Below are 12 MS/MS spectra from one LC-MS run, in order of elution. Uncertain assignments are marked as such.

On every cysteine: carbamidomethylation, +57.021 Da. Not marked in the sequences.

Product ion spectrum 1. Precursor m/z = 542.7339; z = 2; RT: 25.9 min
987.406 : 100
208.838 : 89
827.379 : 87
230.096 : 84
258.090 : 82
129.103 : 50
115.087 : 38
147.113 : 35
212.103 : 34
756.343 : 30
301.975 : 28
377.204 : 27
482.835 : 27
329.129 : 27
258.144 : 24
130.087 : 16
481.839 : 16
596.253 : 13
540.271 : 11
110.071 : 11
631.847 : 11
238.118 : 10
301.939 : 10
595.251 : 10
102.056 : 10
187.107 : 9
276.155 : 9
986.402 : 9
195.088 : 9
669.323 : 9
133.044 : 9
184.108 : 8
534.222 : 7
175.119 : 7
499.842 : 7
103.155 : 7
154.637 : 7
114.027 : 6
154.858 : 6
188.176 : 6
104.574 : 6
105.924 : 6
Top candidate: PCASEYTEK
Match confidence: 99%
Modified residues: only the fixed ones
Elemental formula: C45H69N11O18S
Calculated monoisotopic mass: 1083.4543 Da
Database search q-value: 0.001
Order not fixed by the main ion series: S4-E5
Peak annotations: 102.056 is imm. E, 129.103 is y1-H2O, 130.087 is y1-NH3, 133.044 is imm. C(cam), 147.113 is y1, 230.096 is a2, 258.090 is b2, 258.144 is y2-H2O, 276.155 is y2, 329.129 is b3, 377.204 is y3, 534.222 is p-NH3²⁺, 540.271 is y4, 756.343 is y6, 827.379 is y7, 987.406 is y8

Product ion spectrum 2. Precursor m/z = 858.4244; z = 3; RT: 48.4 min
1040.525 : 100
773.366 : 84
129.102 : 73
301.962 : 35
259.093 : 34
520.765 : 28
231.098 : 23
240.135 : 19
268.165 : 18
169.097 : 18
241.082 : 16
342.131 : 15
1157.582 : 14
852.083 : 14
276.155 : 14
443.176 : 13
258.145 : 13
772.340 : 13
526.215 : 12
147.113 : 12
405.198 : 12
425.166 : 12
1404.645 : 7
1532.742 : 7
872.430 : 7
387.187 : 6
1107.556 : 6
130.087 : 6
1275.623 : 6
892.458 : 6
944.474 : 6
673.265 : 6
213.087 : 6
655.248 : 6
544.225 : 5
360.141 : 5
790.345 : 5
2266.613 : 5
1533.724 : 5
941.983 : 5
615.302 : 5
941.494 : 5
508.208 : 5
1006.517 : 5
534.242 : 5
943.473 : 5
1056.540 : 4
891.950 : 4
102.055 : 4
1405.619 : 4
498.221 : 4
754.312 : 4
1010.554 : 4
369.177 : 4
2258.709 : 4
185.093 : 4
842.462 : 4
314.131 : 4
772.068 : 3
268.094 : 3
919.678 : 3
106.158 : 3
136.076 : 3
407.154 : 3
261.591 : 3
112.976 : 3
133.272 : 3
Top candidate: EETTTEVKVEEEKPAVPAAEEEK isolated at M+1
Match confidence: 99%
Modified residues: none
Elemental formula: C109H178N26O45
Calculated monoisotopic mass: 2571.2439 Da
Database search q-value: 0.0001
Order not fixed by the main ion series: T5-E6, K8-E12, P17-A19
Peak annotations: 102.055 is a1, 129.102 is y1-H2O, 130.087 is y1-NH3, 147.113 is y1, 169.097 is int(PA), 231.098 is a2, 240.135 is int(PAA), 241.082 is b2-H2O, 258.145 is y2-H2O, 259.093 is b2, 268.165 is int(PAV), 276.155 is y2, 342.131 is b3-H2O, 360.141 is b3, 369.177 is int(PAAE), 387.187 is y7²⁺, 405.198 is y3, 443.176 is b4-H2O, 498.221 is int(PAAEE), 520.765 is y10²⁺, 534.242 is y4, 544.225 is b5-H2O, 673.265 is b6-H2O, 772.340 is b7-H2O, 773.366 is y7, 790.345 is b7, 852.083 is p-H2O³⁺, 872.430 is y8, 891.950 is y16²⁺, 892.458 is y16²⁺ isotope, 941.494 is y17²⁺, 943.473 is y9, 944.474 is y9 isotope, 1040.525 is y10, 1056.540 is y19²⁺, 1157.582 is y21²⁺, 1404.645 is b12, 1532.742 is b13

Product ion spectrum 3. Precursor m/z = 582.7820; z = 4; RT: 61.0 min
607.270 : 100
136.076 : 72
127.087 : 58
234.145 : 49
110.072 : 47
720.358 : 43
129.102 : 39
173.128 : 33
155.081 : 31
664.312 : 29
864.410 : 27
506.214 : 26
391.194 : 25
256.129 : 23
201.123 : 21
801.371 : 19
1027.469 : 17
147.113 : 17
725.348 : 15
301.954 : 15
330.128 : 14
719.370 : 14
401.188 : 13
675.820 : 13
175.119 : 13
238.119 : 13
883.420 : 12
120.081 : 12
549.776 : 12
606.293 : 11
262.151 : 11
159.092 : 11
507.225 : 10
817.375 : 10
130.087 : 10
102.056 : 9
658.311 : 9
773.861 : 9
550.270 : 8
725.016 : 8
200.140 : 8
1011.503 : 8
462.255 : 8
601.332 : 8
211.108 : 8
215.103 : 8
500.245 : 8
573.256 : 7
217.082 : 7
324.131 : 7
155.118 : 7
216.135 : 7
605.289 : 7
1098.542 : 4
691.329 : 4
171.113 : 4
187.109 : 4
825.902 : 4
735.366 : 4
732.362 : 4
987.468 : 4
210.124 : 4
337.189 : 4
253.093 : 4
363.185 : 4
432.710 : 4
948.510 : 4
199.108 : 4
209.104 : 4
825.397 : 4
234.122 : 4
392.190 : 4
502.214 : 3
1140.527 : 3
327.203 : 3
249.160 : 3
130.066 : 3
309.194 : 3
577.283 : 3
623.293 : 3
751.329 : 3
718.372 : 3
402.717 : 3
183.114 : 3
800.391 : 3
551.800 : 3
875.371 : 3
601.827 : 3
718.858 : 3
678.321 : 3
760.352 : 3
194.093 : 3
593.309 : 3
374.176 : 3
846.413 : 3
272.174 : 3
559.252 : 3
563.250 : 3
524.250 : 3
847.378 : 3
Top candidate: GPTVDAHWIHDSPIHSDVESK isolated at M+1
Match confidence: 99%
Modified residues: none
Elemental formula: C102H151N29O34
Calculated monoisotopic mass: 2326.0978 Da
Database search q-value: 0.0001
Order not fixed by the main ion series: G1-P2, D5-H7, H10-D11, P13-I14
Peak annotations: 102.056 is imm. E, 110.072 is imm. H, 127.087 is a2, 129.102 is y1-H2O, 130.087 is y1-NH3, 147.113 is y1, 155.081 is b2, 159.092 is imm. W, 171.113 is int(PT-CO), 173.128 is int(TV-CO), 183.114 is int(TV-H2O), 187.109 is int(VD-CO), 199.108 is int(PT), 201.123 is int(TV), 209.104 is int(AH), 215.103 is int(VD), 216.135 is y2-H2O, 217.082 is int(ES), 234.145 is y2, 238.119 is b3-H2O, 253.093 is int(HD), 256.129 is b3, 324.131 is int(DAH), 337.189 is b4-H2O, 363.185 is y3, 392.190 is y7-H2O²⁺, 401.188 is y7²⁺, 432.710 is b8²⁺, 462.255 is y4, 549.776 is y10²⁺, 577.283 is y5, 606.293 is b11-H2O²⁺, 658.311 is y17³⁺, 664.312 is y6, 675.820 is y12²⁺, 678.321 is b7, 691.329 is y18³⁺, 725.016 is y19³⁺, 725.348 is y19³⁺ isotope, 732.362 is y13²⁺, 801.371 is y7, 825.397 is y14²⁺, 825.902 is y14²⁺ isotope, 864.410 is b8, 1011.503 is y9, 1098.542 is y10

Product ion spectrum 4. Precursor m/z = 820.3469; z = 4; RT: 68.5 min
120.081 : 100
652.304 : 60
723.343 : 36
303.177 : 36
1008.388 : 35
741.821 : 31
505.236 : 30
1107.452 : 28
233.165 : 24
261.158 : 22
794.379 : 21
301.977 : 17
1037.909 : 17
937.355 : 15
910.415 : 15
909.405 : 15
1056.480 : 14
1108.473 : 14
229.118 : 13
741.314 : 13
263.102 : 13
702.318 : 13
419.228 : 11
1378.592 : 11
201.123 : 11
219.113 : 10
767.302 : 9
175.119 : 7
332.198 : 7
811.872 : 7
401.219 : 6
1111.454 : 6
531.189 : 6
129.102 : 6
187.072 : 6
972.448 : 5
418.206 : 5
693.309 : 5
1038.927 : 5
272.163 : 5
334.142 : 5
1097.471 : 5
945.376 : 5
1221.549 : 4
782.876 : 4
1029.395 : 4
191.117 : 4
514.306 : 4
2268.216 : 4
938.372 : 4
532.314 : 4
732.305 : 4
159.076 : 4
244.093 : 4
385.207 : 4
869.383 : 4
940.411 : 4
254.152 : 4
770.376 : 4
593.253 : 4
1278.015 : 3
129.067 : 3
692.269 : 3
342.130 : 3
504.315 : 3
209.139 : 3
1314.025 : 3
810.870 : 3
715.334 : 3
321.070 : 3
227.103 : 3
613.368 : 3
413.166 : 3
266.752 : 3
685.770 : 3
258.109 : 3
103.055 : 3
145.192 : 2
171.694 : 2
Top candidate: AGDNNASHPEGGNGGSHQSDQGFFDAAFSDQR isolated at M+1
Match confidence: 90%
Modified residues: none
Elemental formula: C134H189N45O53
Calculated monoisotopic mass: 3276.3477 Da
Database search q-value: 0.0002
Order not fixed by the main ion series: A1-G2, N4-H8, P9-G12, N13-D20, Q21-G22
Peak annotations: 120.081 is imm. F, 129.067 is b2, 159.076 is int(AS), 175.119 is y1, 187.072 is int(EG), 191.117 is int(AF-CO), 219.113 is int(AF), 227.103 is int(PE), 244.093 is b3, 258.109 is int(DAA), 263.102 is int(FD), 303.177 is y2, 334.142 is int(FDA), 418.206 is y3, 505.236 is y4, 652.304 is y5, 692.269 is b22³⁺, 723.343 is y6, 741.314 is b23³⁺, 767.302 is b8, 794.379 is y7, 909.405 is y8, 910.415 is y8 isotope, 945.376 is b20²⁺, 1029.395 is b22-NH3²⁺, 1037.909 is b22²⁺, 1056.480 is y9, 1107.452 is b12, 1111.454 is b23²⁺, 1278.015 is b26²⁺

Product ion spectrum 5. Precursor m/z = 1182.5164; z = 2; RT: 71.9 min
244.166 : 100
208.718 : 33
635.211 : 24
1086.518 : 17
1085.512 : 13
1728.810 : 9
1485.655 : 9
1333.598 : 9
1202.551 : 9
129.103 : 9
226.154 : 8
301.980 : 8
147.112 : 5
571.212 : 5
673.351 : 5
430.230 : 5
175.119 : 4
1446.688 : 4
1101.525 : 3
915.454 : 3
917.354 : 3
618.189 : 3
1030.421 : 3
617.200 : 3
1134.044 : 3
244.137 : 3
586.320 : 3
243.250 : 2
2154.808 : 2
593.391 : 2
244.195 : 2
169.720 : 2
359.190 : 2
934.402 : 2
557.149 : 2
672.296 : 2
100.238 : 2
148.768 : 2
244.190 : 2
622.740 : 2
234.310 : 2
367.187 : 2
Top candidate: WGM(+15.99)EDPGQLMTGEGNASGVADPK isolated at M+1
Match confidence: 80%
Alternatives: W(+15.99)GMEDPGQLMTGEGNASGVADPK isolated at M+1 15%
The peaks do not settle the modification site.
Peak annotations (best match): 129.103 is y1-H2O, 147.112 is y1, 226.154 is y2-H2O, 244.166 is y2, 359.190 is y3, 430.230 is y4, 571.212 is b5-CH4SO, 586.320 is y6, 617.200 is b5-H2O, 635.211 is b5, 673.351 is y7, 915.454 is y10, 917.354 is b8, 1030.421 is b9, 1101.525 is y12, 1202.551 is y13, 1333.598 is y14, 1446.688 is y15, 1728.810 is y18

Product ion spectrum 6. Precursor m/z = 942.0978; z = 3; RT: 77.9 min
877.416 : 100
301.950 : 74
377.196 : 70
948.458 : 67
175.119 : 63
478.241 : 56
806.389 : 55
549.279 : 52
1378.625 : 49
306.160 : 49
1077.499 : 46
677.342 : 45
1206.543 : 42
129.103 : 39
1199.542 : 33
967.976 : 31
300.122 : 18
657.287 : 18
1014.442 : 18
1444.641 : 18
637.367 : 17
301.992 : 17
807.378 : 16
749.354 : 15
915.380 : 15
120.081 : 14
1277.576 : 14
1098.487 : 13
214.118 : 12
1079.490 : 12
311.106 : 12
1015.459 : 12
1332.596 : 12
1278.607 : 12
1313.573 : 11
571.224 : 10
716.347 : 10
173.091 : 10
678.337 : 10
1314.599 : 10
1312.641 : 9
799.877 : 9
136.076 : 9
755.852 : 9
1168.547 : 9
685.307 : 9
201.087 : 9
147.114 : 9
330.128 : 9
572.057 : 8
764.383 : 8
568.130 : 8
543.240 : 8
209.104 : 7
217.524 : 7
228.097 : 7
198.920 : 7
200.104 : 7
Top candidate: KQGGDGNEEVSETITAEEAAEQATAMR isolated at M+2
Match confidence: 99%
Modified residues: none
Elemental formula: C112H184N34O49S
Calculated monoisotopic mass: 2821.2672 Da
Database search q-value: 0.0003
Order not fixed by the main ion series: K1-N7, S11-I14
Peak annotations: 120.081 is b2-H2O²⁺, 173.091 is int(TA), 175.119 is y1, 200.104 is int(QA), 201.087 is int(AE), 306.160 is y2, 330.128 is int(AEE), 377.196 is y3, 478.241 is y4, 549.279 is y5, 657.287 is b7, 677.342 is y6, 799.877 is b16-H2O²⁺, 806.389 is y7, 877.416 is y8, 915.380 is b9, 948.458 is y9, 1014.442 is b10, 1077.499 is y10, 1206.543 is y11, 1277.576 is y12, 1313.573 is b13-H2O, 1378.625 is y13, 1444.641 is b14

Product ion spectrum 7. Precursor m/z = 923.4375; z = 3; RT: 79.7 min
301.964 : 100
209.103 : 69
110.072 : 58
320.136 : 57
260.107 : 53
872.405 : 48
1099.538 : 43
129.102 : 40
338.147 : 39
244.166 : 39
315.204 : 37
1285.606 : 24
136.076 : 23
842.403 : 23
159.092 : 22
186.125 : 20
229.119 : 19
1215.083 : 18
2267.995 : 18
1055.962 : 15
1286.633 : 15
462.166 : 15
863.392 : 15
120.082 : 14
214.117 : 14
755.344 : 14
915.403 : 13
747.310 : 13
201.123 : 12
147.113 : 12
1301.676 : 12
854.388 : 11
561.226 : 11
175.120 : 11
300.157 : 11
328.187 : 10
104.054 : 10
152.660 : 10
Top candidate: HAEPDVDVVAANTFNWKPEDTDAPK isolated at M+2
Match confidence: 75%
Alternatives: HAEPDVDVVAAN(+0.98)TFNWKPEDTDAPK isolated at M+1 10%; HAEPDVDVVAANTFN(+0.98)WKPEDTDAPK isolated at M+1 5%
Either deamidation, or the instrument picked a heavier isotope.
Peak annotations (best match): 110.072 is imm. H, 120.082 is imm. F, 129.102 is y1-H2O, 147.113 is y1, 159.092 is imm. W, 209.103 is b2, 244.166 is y2, 315.204 is y3, 320.136 is b3-H2O, 338.147 is b3, 854.388 is y8-H2O, 863.392 is b8, 872.405 is y8, 1215.083 is y22²⁺

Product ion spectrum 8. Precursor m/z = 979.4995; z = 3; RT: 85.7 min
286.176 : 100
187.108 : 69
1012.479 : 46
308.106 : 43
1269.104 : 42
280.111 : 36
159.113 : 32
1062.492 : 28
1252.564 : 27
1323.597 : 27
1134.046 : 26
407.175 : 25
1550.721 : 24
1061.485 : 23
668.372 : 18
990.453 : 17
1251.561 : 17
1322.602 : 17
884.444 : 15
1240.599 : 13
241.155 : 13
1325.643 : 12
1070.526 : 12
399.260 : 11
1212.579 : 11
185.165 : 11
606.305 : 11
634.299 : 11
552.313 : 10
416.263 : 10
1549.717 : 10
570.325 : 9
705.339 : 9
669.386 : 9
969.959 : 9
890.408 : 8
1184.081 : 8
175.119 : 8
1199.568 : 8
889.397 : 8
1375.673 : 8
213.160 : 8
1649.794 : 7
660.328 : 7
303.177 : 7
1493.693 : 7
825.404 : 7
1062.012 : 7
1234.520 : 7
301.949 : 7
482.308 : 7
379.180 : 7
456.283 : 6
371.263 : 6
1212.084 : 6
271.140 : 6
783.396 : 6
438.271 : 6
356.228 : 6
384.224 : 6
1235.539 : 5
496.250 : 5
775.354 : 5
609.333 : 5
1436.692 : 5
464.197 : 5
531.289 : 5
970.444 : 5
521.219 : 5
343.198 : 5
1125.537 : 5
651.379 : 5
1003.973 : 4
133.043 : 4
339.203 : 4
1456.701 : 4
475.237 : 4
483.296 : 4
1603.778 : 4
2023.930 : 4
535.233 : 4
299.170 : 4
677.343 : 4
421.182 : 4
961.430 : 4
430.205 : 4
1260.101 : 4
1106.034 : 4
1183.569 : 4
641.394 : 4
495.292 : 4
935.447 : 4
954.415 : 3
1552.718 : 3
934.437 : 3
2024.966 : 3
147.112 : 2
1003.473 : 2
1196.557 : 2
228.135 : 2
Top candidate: SVVLGGGVGSVPGHEFGSIEWTDGEHVVK isolated at M+1
Match confidence: 99%
Modified residues: none
Elemental formula: C131H199N35O42
Calculated monoisotopic mass: 2934.4512 Da
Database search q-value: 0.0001
Order not fixed by the main ion series: S1-V2, G9-S10, P12-G13, H14-E15, G17-I19, G24-E25, H26-V28
Peak annotations: 147.112 is y1, 159.113 is a2, 185.165 is int(VL-CO), 187.108 is b2, 213.160 is int(VL), 228.135 is int(LGG), 271.140 is int(GGGV), 286.176 is b3, 343.198 is int(VGSV), 371.263 is a4, 399.260 is b4, 421.182 is int(PGHE), 438.271 is b5-H2O, 456.283 is b5, 482.308 is y4, 495.292 is b6-H2O, 552.313 is b7-H2O, 570.325 is b7, 641.394 is a8, 651.379 is b8-H2O, 668.372 is y6, 669.386 is b8, 783.396 is y7, 884.444 is y8, 935.447 is y16²⁺, 1003.473 is y18-H2O²⁺, 1003.973 is y18-NH3²⁺, 1012.479 is y18²⁺, 1062.012 is y19²⁺, 1070.526 is y9, 1125.537 is b23-H2O²⁺, 1134.046 is y21²⁺, 1183.569 is y22²⁺, 1184.081 is y22²⁺ isotope, 1199.568 is y10, 1212.084 is y23²⁺, 1212.579 is y23²⁺ isotope, 1240.599 is y24²⁺, 1260.101 is y25-H2O²⁺, 1269.104 is y25²⁺, 1325.643 is y26²⁺, 1456.701 is y13, 1603.778 is y14, 2023.930 is y18

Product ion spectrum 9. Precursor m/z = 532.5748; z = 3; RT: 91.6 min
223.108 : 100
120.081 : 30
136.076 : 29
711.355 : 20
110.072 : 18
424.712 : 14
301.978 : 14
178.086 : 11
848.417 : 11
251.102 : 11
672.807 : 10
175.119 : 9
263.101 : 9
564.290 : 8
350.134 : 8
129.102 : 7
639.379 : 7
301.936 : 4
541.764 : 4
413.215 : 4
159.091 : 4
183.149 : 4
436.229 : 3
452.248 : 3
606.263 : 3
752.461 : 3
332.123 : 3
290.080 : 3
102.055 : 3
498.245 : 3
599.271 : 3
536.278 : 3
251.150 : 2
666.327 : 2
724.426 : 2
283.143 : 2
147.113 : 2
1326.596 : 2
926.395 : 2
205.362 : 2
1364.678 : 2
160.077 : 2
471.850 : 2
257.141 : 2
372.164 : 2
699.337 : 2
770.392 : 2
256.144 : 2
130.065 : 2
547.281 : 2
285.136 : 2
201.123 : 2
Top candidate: SYFDSFHFQFNR isolated at M+1
Match confidence: 99%
Modified residues: none
Elemental formula: C76H95N19O20
Calculated monoisotopic mass: 1593.7001 Da
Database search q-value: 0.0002
Order not fixed by the main ion series: S1-Y2, F10-N11
Peak annotations: 110.072 is imm. H, 120.081 is imm. F, 136.076 is imm. Y, 175.119 is y1, 223.108 is a2, 251.102 is b2, 257.141 is int(FH-CO), 263.101 is int(FD), 285.136 is int(FH), 332.123 is int(FDS-H2O), 350.134 is int(FDS), 372.164 is int(SFH), 424.712 is y6²⁺, 436.229 is y3, 498.245 is y7²⁺, 541.764 is y8²⁺, 564.290 is y4, 599.271 is y9²⁺, 672.807 is y10²⁺, 711.355 is y5, 848.417 is y6, 1326.596 is y10-H2O

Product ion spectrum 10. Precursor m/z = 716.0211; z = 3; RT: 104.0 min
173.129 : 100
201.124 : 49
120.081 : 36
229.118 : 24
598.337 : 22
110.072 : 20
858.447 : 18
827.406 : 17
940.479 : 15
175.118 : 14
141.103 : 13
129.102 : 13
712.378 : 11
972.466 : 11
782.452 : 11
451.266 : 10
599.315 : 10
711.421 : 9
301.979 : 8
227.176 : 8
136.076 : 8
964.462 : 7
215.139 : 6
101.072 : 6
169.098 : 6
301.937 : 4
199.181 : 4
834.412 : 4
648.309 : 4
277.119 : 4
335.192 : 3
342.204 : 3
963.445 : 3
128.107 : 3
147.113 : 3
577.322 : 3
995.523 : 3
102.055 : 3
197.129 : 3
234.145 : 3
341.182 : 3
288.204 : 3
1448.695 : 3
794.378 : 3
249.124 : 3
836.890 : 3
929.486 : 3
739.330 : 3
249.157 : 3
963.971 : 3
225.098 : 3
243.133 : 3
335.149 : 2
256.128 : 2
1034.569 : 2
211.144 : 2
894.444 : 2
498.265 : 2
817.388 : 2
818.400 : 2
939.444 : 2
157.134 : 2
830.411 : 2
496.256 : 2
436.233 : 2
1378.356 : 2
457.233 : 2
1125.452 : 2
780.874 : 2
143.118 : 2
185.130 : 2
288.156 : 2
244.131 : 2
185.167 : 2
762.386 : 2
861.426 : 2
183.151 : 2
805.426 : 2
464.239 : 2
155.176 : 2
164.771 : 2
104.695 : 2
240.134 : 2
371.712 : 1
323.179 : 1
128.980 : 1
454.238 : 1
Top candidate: TVSALSHNEFEM(+15.99)ALFYLR isolated at M+2
Match confidence: 99%
Modified residues: oxidation on M12
Elemental formula: C97H146N24O29S
Calculated monoisotopic mass: 2143.0408 Da
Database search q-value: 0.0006
Order not fixed by the main ion series: T1-V2, A4-L5, S6-H7, N8-E9, F10-E11
Peak annotations: 102.055 is imm. E, 110.072 is imm. H, 120.081 is imm. F, 136.076 is imm. Y, 157.134 is int(AL-CO), 173.129 is a2, 175.118 is y1, 185.130 is int(AL), 201.124 is b2, 225.098 is int(SH), 249.124 is int(EF-CO), 277.119 is int(EF), 288.156 is b3, 288.204 is y2, 341.182 is b4-H2O, 451.266 is y3, 598.337 is y4, 711.421 is y5, 782.452 is y6, 836.890 is y13²⁺, 929.486 is y7, 939.444 is b9, 963.971 is y16-NH3²⁺, 972.466 is y16²⁺, 1448.695 is y11

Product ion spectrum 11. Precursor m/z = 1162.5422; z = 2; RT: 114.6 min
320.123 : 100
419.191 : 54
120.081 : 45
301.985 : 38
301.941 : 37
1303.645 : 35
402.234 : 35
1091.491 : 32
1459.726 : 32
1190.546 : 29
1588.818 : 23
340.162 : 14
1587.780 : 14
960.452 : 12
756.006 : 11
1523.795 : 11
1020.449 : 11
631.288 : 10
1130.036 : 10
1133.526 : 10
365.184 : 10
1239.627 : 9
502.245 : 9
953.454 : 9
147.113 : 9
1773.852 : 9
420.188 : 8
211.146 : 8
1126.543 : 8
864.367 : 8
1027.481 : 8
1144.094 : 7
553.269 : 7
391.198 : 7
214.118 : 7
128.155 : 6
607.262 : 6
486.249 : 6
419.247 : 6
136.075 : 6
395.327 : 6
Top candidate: DGFVMGEGAGVLVMESLEHAM(+15.99)K isolated at M+1
Match confidence: 99%
Modified residues: oxidation on M21
Elemental formula: C99H159N25O33S3
Calculated monoisotopic mass: 2322.0694 Da
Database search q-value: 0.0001
Order not fixed by the main ion series: D1-F3, G8-A9, G10-V11, E15-L17, A20-M21
Peak annotations: 120.081 is imm. F, 147.113 is y1, 320.123 is b3, 365.184 is y3, 391.198 is a4, 419.191 is b4, 502.245 is y4, 607.262 is b6, 631.288 is y5, 864.367 is b9, 960.452 is y8, 1020.449 is b11, 1027.481 is y9-CH4SO, 1091.491 is y9, 1130.036 is p-CH4SO²⁺, 1133.526 is b12, 1190.546 is y10, 1303.645 is y11, 1459.726 is y13, 1523.795 is y15-CH4SO, 1587.780 is y15, 1773.852 is y17

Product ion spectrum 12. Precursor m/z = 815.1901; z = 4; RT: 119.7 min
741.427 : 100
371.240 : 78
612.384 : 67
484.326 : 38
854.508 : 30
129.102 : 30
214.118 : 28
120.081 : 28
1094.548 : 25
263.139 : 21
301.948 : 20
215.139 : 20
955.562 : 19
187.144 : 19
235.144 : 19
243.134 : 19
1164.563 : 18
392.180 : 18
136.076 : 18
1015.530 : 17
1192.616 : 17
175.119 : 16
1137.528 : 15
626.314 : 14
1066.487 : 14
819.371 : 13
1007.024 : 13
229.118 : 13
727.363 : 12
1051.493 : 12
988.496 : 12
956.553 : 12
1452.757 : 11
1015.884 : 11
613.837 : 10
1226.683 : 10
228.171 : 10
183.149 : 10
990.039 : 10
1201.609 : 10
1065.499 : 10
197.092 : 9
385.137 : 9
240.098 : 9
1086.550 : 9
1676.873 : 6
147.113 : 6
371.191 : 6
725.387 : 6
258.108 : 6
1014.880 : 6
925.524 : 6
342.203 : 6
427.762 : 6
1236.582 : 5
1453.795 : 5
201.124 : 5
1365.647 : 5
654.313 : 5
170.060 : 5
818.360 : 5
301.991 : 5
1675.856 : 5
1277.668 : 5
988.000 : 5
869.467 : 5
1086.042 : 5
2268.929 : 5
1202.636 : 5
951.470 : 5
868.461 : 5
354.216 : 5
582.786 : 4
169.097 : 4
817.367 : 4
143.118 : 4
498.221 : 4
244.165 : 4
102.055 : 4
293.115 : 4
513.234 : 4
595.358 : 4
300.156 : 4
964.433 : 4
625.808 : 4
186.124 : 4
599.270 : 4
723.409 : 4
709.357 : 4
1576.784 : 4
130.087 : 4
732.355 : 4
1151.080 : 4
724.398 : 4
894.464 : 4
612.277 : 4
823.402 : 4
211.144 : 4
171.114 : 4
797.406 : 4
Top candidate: VNPPDHYIDILEGIVKPDGDITIEQLPVR isolated at M+2
Match confidence: 99%
Modified residues: none
Elemental formula: C147H235N37O46
Calculated monoisotopic mass: 3254.7187 Da
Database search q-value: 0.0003
Order not fixed by the main ion series: V1-N2, P3-D9, P17-D20, P27-V28
Peak annotations: 102.055 is imm. E, 136.076 is imm. Y, 143.118 is int(GI-CO), 171.114 is int(GI), 175.119 is y1, 183.149 is int(LP-CO), 186.124 is y3²⁺, 187.144 is int(IT-CO), 197.092 is b2-NH3, 201.124 is int(ID-CO), 211.144 is int(LP), 214.118 is b2, 215.139 is int(IT), 228.171 is int(VK), 229.118 is int(ID), 240.098 is int(EQ-H2O), 243.134 is int(LE), 258.108 is int(EQ), 300.156 is int(LEG), 342.203 is int(IDI), 354.216 is y3-NH3, 371.191 is int(IEQ), 371.240 is y3, 385.137 is int(PDGD), 392.180 is int(YID), 427.762 is y7²⁺, 484.326 is y4, 498.221 is int(PDGDI), 582.786 is b10²⁺, 595.358 is y5-NH3, 599.270 is int(PDGDIT), 612.384 is y5, 723.409 is y6-H2O, 724.398 is y6-NH3, 732.355 is b13²⁺, 741.427 is y6, 854.508 is y7, 925.524 is y17²⁺, 955.562 is y8, 990.039 is y18²⁺, 1014.880 is y27³⁺, 1051.493 is b9, 1086.042 is b20-NH3²⁺, 1086.550 is b20-NH3²⁺ isotope, 1094.548 is b20²⁺, 1151.080 is b21²⁺, 1164.563 is b10, 1192.616 is b22-H2O²⁺, 1201.609 is b22²⁺, 1277.668 is b11, 1452.757 is y13, 1576.784 is b14, 1675.856 is b15, 1676.873 is b15 isotope

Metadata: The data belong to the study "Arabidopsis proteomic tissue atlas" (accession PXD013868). The sample is from Arabidopsis thaliana. Atlas of the proteome and phosphoproteome of 30 tissues of Arabidopsis thaliana Col-0, with protein complex profiling by size-exclusion chromatography in leaf, flower and root, and a seed protein chase experiment with cycloheximide or MG132 over 8 to 24 h. Each sample was deeply fractionated offline, so runs are fractions of samples. Sample details: strain: Columbia-0; genotype: wild type. The enzyme used for digestion was trypsin. Fragmentation was carried out by HCD, with Q Exactive HF as the instrument.